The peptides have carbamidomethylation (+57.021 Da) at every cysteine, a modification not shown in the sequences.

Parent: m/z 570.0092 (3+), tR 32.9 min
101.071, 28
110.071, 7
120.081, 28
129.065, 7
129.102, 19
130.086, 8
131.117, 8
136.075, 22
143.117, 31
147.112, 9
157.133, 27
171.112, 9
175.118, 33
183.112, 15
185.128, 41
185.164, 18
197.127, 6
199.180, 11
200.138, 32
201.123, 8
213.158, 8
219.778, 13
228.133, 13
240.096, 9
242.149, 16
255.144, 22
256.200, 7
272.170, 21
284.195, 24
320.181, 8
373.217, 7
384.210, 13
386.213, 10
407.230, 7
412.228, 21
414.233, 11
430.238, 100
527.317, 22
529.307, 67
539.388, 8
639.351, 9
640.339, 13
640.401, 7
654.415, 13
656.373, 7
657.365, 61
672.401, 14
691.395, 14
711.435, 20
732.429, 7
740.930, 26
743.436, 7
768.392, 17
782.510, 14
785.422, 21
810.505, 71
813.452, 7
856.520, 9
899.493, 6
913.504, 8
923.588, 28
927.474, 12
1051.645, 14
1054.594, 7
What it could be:
1. IAVLK[+14.0157]DGVLQQVGTPR [more likely than not, 70%]
2. IAVLKD[+14.0157]GVLQQVGTPR [less likely, 20%]
Observed mass: 1707.006 Da
Assigned peaks (first sequence): y4 at 430.238, b8 at 810.505, y5 at 529.307, y6 at 657.365, b2 at 185.128, y1 at 175.118, int. QV-28 at 200.138, int. AV-28 at 143.117, Imm-Q at 101.071, b9 at 923.588, a2 at 157.133, b3 at 284.195, y2-17 at 255.144, y4-18 at 412.228, y7 at 785.422, y2 at 272.170, b7 at 711.435, int. VL-28 at 185.164, y7-17 at 768.392, int. LQ at 242.149, b10 at 1051.645, a8 at 782.510, int. QV at 228.133, y6-17 at 640.339, b6 at 654.415, y7-18^2 at 384.210, int. K[+14.0157]DGV at 414.233, y6-18 at 639.351, int. AV at 171.112, b5 at 539.388, y6-18^2 at 320.181, int. VL at 213.158, y12^2 at 656.373, y3 at 373.217, y10 at 1054.594, a3 at 256.200

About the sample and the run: Sample conditions: organism: Homo sapiens; material: ancient dental calculus; protein fraction: insoluble (GuHCl). Cleavage enzyme: trypsin.